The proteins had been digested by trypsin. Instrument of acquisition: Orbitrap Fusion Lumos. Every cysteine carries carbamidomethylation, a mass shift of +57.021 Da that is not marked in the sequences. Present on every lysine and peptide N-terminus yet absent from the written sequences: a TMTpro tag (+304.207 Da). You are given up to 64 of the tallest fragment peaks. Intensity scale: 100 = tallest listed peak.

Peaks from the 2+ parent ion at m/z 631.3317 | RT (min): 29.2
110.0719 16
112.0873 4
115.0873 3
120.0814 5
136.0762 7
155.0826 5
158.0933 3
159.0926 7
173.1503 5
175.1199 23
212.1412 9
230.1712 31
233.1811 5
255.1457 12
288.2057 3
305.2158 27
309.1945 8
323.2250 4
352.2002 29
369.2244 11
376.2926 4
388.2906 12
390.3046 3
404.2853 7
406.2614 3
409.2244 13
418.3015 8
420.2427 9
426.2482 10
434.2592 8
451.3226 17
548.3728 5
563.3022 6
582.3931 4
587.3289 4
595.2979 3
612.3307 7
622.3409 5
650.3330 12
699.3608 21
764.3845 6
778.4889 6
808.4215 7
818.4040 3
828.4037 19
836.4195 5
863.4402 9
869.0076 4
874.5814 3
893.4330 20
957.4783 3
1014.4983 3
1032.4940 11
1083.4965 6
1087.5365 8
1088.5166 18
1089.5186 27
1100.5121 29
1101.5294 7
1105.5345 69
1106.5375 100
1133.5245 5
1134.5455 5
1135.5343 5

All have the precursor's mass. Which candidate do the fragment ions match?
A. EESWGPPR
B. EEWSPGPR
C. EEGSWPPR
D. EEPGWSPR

EESWGPPR, option A.

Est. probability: 99%
Peak identities: 112.0873 -> immonium R-NH3; 158.0933 -> y1-NH3; 159.0926 -> immonium W; 175.1199 -> y1; 255.1457 -> y2-NH3; 305.2158 -> intact tag; 352.2002 -> y3-NH3; 369.2244 -> y3; 406.2614 -> a1; 409.2244 -> y4-NH3; 426.2482 -> y4; 434.2592 -> b1; 563.3022 -> b2; 595.2979 -> y5-NH3; 612.3307 -> y5; 622.3409 -> a3; 650.3330 -> b3; 699.3608 -> y6; 808.4215 -> a4; 818.4040 -> b4-H2O; 828.4037 -> y7; 836.4195 -> b4; 893.4330 -> b5; 1087.5365 -> b7